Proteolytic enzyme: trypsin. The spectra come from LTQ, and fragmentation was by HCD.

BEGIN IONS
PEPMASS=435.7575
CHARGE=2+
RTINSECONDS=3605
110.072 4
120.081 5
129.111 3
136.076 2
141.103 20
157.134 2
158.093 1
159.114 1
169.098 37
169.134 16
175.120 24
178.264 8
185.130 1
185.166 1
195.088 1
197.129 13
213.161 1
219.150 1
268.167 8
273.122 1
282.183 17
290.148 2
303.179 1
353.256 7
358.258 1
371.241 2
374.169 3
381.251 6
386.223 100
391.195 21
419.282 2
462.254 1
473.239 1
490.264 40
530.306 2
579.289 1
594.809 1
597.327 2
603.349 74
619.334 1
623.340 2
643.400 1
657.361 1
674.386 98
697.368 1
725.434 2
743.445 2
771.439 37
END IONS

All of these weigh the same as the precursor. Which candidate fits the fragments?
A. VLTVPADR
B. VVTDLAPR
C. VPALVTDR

Answer: C

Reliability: very strong, 99%
Labelled peaks:
y1	175.120
y2	290.148
y3	391.195
y4	490.264
y5	603.349
y6	674.386
y7	771.439
y7^2	386.223
b2	197.129
b3	268.167
b4	381.251
y1-NH3	158.093
y2-NH3	273.122
y3-NH3	374.169
y4-NH3	473.239
y6-NH3	657.361
a2	169.134
a4	353.256
int PA-CO	141.103
int AL-CO	157.134
int PA	169.098
int AL	185.130
int LV-CO	185.166
int LV	213.161
int PAL	282.183
int PALVTD	597.327